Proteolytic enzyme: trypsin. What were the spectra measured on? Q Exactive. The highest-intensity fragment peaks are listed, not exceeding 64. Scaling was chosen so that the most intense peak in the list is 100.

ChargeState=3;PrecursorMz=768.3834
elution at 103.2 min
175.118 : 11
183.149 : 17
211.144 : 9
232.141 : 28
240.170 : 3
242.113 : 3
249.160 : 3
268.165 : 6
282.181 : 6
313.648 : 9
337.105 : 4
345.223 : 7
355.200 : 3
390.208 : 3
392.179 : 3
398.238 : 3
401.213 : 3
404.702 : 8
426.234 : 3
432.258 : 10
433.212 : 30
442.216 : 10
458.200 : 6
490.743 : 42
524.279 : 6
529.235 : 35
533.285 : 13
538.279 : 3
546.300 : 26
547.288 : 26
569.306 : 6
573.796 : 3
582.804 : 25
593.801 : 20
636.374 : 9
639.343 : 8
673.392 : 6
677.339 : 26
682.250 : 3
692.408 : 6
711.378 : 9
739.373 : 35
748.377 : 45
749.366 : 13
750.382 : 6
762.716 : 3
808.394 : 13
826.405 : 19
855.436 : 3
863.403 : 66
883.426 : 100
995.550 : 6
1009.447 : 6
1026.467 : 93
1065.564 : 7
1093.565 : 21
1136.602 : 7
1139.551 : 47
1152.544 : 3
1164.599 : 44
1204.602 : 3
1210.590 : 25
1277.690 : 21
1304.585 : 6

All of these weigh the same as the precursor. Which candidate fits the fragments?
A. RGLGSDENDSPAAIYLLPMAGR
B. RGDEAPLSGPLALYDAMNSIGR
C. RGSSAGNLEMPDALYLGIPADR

It is B, RGDEAPLSGPLALYDAMNSIGR. Totals of matched b and y ions: 2 for A, 25 for B and 1 for C.

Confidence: near certain
Interpreted peaks:
* 175.118 = y1
* 232.141 = y2
* 345.223 = y3
* 432.258 = y4
* 546.300 = y5
* 677.339 = y6
* 748.377 = y7
* 863.403 = y8
* 1026.467 = y9
* 1139.551 = y10
* 1210.590 = y11
* 458.200 = b4
* 529.235 = b5
* 313.648 = b6^2+
* 739.373 = b7
* 826.405 = b8
* 883.426 = b9
* 442.216 = b9^2+
* 490.743 = b10^2+
* 1093.565 = b11
* 547.288 = b11^2+
* 1164.599 = b12
* 582.804 = b12^2+
* 1277.690 = b13
* 639.343 = b13^2+
* 1009.447 = y9-17
* 808.394 = b8-18
* 404.702 = b8-18^2+
* 433.212 = b9-18^2+
* 538.279 = b11-18^2+
* 573.796 = b12-18^2+
* 711.378 = a7
* 855.436 = a9
* 1065.564 = a11
* 1136.602 = a12
* 762.716 = p-17^3+
* 183.149 = int PL-28
* 211.144 = int PL
* 242.113 = int SGP
* 268.165 = int GPL
* 282.181 = int APL
* 355.200 = int PLSG
* 392.179 = int LYD